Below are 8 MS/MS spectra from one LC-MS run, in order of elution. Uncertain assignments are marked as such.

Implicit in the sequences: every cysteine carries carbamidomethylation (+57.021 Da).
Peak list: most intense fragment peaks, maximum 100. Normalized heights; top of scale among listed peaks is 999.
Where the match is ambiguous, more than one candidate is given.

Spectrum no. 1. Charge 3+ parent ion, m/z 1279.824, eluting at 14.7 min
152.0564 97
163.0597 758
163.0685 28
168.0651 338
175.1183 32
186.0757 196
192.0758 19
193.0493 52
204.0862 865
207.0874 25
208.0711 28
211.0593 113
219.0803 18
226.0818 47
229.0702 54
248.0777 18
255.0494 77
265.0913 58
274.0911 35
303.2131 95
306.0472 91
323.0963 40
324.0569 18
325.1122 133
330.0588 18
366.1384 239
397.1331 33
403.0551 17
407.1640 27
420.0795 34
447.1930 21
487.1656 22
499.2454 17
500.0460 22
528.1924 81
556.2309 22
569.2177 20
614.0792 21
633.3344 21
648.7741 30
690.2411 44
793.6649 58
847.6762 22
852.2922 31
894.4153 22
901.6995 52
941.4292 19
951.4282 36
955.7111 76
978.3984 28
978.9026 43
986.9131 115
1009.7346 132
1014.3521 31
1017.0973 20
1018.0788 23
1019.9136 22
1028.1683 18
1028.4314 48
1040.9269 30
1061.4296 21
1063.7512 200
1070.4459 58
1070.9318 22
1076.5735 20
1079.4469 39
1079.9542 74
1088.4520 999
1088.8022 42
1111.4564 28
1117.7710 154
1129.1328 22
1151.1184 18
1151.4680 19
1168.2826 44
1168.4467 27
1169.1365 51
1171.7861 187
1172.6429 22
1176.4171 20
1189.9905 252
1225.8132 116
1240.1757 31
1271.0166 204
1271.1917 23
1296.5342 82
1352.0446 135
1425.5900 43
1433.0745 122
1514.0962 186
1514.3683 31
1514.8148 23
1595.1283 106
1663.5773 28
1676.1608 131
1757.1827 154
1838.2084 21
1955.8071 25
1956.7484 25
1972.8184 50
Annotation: 303.2131 [y2 +RK], 633.3344 [y5 +TND], 894.4153 [y7 +TC], 951.4282 [y8 +G], 1111.4564 [y9 +C], 556.2309 [y9 2+], 1296.5342 [y11 +GQ], 648.7741 [y11 2+], 1425.5900 [y12 +E], 447.1930 [b4], 1061.4296 [b10-H2O], 168.0651 [oxonium HexNAc-2H2O], 186.0757 [oxonium HexNAc-H2O], 204.0862 [oxonium HexNAc], 366.1384 [oxonium HexHexNAc], 528.1924 [oxonium Hex2HexNAc], 793.6649 [Y2 3+], 847.6762 [Y3 3+], 901.6995 [Y4 3+], 955.7111 [Y5 3+], 986.9131 [Y0 2+], 1088.4520 [Y1 2+], 1189.9905 [Y2 2+], 1271.0166 [Y3 2+], 1352.0446 [Y4 2+], 1433.0745 [Y5 2+], 1972.8184 [Y0]
Interpretation: FAN(+1864.63)NTEGQCGTCTNDRK
Confidence: 90%
Close rivals: n/a
Modified residues: an N-glycan of composition HexNAc2Hex9 on N3 | Molecular formula: C146H237N29O86S2

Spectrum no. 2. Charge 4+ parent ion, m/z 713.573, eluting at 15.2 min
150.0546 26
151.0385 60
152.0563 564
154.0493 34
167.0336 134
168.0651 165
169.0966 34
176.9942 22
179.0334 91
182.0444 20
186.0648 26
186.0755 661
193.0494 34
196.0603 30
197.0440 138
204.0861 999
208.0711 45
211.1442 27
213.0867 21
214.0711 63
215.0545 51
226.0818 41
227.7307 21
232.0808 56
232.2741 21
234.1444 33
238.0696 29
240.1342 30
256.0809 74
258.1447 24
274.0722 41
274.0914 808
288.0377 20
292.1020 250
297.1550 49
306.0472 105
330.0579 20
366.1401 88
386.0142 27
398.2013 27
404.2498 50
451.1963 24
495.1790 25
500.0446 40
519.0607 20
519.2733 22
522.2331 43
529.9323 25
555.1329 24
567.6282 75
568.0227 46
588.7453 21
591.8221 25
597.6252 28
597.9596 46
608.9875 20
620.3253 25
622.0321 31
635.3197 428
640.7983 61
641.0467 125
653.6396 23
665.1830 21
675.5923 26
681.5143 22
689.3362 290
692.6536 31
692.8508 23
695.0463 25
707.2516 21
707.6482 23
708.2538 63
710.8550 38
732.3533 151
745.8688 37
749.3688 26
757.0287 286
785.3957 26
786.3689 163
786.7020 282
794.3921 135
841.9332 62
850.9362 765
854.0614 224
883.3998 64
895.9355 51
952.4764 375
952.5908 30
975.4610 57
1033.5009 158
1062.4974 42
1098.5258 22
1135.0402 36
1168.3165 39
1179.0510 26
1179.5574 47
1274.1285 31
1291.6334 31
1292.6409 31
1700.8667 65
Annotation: 404.2498 [y3 +KEK], 519.2733 [y4 +D], 620.3253 [y5 +T], 749.3688 [y6 +E], 975.4610 [y8 +PE], 1062.4974 [y9 +S], 1291.6334 [y11 +TK], 745.8688 [y13 2+ +AQ], 794.3921 [y14 2+ +P], 529.9323 [y14 3+], 211.1442 [b2 +IP], 258.1447 [y2-H2O], 785.3957 [y14-H2O 2+], 640.7983 [b12-NH3 2+], 168.0651 [oxonium HexNAc-2H2O], 186.0755 [oxonium HexNAc-H2O], 204.0861 [oxonium HexNAc], 274.0914 [oxonium NeuAc-H2O], 292.1020 [oxonium NeuAc], 366.1401 [oxonium HexHexNAc], 567.6282 [Y0 3+], 635.3197 [Y1 3+], 850.9362 [Y0 2+], 952.4764 [Y1 2+], 1700.8667 [Y0], 169.0966 [internal PA], 297.1550 [internal PAQ], 398.2013 [internal PAQT], 1292.6409 [y11 isotope]
Interpretation: IPAQTKSPEETDKEK plus O-linked sugar of composition HexNAc2Hex1NeuAc2 (+1150.402 Da), site not determined
Confidence: 90%
Close rivals: n/a

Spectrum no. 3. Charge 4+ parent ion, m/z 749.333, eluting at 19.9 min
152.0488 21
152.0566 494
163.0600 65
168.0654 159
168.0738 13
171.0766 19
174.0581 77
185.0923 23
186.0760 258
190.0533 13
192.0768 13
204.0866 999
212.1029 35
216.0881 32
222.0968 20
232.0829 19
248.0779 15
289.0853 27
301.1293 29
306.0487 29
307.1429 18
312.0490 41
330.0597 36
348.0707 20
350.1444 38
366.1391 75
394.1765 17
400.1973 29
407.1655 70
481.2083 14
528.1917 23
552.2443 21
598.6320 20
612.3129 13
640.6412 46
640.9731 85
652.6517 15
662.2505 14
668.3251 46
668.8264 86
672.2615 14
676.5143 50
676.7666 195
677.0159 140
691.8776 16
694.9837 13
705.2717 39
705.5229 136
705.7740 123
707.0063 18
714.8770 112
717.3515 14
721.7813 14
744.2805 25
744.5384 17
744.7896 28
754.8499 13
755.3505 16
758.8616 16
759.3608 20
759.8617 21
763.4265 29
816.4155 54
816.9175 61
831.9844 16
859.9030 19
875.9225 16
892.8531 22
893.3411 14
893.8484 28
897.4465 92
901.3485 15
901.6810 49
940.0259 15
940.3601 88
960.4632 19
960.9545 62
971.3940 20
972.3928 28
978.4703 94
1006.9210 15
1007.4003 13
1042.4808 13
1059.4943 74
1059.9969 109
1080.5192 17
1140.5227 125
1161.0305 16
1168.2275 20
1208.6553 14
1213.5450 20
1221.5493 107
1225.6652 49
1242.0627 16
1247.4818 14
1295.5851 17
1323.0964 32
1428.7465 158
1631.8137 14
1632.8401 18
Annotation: 301.1293 [b2 +YH], 400.1973 [b3 +V], 763.4265 [b6 +LHI], 168.0654 [oxonium HexNAc-2H2O], 186.0760 [oxonium HexNAc-H2O], 204.0866 [oxonium HexNAc], 366.1391 [oxonium HexHexNAc], 528.1917 [oxonium Hex2HexNAc], 598.6320 [Y3 3+], 652.6517 [Y4 3+], 714.8770 [Y1 2+], 816.4155 [Y2 2+], 897.4465 [Y3 2+], 978.4703 [Y4 2+], 1059.4943 [Y5 2+], 1225.6652 [Y0], 1428.7465 [Y1], 1631.8137 [Y2], 816.9175 [Y2 2+ isotope], 1059.9969 [Y5 2+ isotope]
Interpretation: YHVLHINTTK with an N-glycan of about 1769 Da, composition not settled
Confidence: 90%
Close rivals: n/a

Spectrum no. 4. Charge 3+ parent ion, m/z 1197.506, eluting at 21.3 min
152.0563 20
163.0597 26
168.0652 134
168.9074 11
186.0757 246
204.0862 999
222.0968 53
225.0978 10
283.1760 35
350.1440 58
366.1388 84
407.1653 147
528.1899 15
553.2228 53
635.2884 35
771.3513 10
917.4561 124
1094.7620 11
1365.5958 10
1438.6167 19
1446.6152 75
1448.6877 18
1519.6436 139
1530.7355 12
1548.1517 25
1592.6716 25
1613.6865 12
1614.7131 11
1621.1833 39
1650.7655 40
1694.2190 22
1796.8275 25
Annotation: none made
Interpretation: no peptide assigned

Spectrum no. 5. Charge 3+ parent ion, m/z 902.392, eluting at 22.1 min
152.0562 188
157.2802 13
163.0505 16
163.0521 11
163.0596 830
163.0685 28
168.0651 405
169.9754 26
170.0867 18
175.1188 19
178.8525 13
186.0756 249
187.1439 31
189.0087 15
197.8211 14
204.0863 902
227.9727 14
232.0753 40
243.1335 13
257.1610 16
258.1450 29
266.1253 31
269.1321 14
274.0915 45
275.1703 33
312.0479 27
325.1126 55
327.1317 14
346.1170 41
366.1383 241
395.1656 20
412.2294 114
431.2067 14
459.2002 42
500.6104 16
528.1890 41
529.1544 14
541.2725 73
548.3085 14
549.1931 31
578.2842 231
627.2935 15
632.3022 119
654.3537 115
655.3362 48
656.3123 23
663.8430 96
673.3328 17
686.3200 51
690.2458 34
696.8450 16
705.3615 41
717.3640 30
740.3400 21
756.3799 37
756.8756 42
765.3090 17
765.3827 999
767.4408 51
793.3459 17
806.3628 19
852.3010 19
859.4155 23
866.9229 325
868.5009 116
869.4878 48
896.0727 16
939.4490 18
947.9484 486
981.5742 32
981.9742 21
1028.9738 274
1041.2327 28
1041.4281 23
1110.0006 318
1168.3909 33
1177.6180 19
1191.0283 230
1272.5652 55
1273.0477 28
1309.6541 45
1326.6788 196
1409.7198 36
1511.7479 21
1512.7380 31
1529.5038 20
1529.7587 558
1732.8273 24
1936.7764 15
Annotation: 275.1703 [y2 +QK], 412.2294 [y3 +H], 541.2725 [y4 +E], 654.3537 [y5 +I], 767.4408 [y6 +I], 981.5742 [y8 +IT], 548.3085 [y9 2+ +N], 232.0753 [b2 +CA], 346.1170 [b3 +N], 459.2002 [b4 +I], 673.3328 [b6 +TI], 257.1610 [y2-H2O], 258.1450 [y2-NH3], 656.3123 [b6-NH3], 431.2067 [a4], 168.0651 [oxonium HexNAc-2H2O], 186.0756 [oxonium HexNAc-H2O], 204.0863 [oxonium HexNAc], 366.1383 [oxonium HexHexNAc], 528.1890 [oxonium Hex2HexNAc], 578.2842 [Y2 3+], 632.3022 [Y3 3+], 663.8430 [Y0 2+], 686.3200 [Y4 3+], 740.3400 [Y5 3+], 765.3827 [Y1 2+], 866.9229 [Y2 2+], 947.9484 [Y3 2+], 1028.9738 [Y4 2+], 1110.0006 [Y5 2+], 1326.6788 [Y0], 1529.7587 [Y1], 1732.8273 [Y2], 243.1335 [internal IE], 266.1253 [internal HQ], 395.1656 [internal EHQ]
Interpretation: CAN(+1378.48)ITIIEHQK
Confidence: 90%
Close rivals: n/a
Modified residues: an N-glycan of composition HexNAc2Hex6 on N3 | Molecular formula: C108H181N19O58S

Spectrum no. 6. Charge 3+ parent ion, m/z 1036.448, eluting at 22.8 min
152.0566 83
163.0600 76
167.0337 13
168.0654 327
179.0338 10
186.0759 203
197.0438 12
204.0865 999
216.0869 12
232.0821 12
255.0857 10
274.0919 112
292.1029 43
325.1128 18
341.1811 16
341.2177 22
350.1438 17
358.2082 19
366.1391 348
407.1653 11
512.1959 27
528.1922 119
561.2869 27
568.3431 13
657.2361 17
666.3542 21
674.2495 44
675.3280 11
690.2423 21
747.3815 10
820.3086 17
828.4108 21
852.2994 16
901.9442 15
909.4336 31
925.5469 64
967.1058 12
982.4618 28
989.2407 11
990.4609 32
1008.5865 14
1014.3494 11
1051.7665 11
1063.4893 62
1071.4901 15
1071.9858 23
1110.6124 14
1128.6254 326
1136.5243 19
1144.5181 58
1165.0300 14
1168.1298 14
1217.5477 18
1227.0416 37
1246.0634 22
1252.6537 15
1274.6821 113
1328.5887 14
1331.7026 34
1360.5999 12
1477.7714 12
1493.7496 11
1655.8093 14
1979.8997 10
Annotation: none made
Interpretation: no reliable match

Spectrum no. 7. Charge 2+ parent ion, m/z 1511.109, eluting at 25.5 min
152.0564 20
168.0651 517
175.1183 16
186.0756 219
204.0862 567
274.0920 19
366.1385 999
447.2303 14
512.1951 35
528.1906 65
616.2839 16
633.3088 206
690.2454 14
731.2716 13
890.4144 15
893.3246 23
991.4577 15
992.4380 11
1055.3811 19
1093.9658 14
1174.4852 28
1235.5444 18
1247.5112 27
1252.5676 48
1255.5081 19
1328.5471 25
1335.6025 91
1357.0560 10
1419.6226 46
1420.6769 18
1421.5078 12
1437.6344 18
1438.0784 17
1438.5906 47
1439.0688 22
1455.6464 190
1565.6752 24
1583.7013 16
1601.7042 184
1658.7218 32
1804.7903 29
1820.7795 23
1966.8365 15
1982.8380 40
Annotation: 175.1183 [y1 +R], 447.2303 [y4 +GQS], 633.3088 [y5 +W], 890.4144 [y8 +AAD], 991.4577 [y9 +T], 616.2839 [y5-NH3], 168.0651 [oxonium HexNAc-2H2O], 186.0756 [oxonium HexNAc-H2O], 204.0862 [oxonium HexNAc], 366.1385 [oxonium HexHexNAc], 512.1951 [oxonium HexHexNAcFuc], 528.1906 [oxonium Hex2HexNAc], 1252.5676 [Y0], 1455.6464 [Y1], 1601.7042 [Y1+Fuc], 1658.7218 [Y2], 1804.7903 [Y2+Fuc], 1820.7795 [Y3], 1982.8380 [Y4]
Interpretation: N(+1768.64)FTAADWGQSR
Confidence: 90%
Close rivals: n/a
Modified residues: an N-glycan of composition HexNAc4Hex5Fuc1 on N1 | Molecular formula: C122H189N21O67

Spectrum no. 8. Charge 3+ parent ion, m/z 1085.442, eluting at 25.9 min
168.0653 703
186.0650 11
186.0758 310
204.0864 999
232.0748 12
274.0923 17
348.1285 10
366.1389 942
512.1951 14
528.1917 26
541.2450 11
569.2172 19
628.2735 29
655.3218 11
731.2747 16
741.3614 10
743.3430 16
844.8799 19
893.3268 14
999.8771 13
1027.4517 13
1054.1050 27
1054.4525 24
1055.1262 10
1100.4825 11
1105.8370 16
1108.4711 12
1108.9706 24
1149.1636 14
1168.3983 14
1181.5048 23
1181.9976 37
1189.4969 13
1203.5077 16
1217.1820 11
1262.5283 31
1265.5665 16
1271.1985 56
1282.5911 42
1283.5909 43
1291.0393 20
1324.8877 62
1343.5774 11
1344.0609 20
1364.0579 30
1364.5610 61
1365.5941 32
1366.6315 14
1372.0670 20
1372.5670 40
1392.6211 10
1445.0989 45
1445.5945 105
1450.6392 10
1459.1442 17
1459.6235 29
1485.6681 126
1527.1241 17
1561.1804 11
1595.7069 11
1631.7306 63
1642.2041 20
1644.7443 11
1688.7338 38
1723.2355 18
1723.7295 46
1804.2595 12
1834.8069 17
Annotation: 541.2450 [y4], 628.2735 [y5 +S], 741.3614 [y6 +I], 232.0748 [b2 +CA], 655.3218 [b6], 168.0653 [oxonium HexNAc-2H2O], 186.0758 [oxonium HexNAc-H2O], 204.0864 [oxonium HexNAc], 366.1389 [oxonium HexHexNAc], 512.1951 [oxonium HexHexNAcFuc], 528.1917 [oxonium Hex2HexNAc], 743.3430 [Y1 2+], 844.8799 [Y2 2+], 1282.5911 [Y0], 1485.6681 [Y1], 1631.7306 [Y1+Fuc], 1688.7338 [Y2], 1834.8069 [Y2+Fuc], 1283.5909 [Y0 isotope]
Interpretation: CAPVN(+1971.72)ISCYAK
Confidence: 90%
Close rivals: n/a
Modified residues: an N-glycan of composition HexNAc5Hex5Fuc1 on N5 | Molecular formula: C130H212N20O71S2

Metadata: Proteins were proteolysed with trypsin. The peptide ions were fragmented by HCD.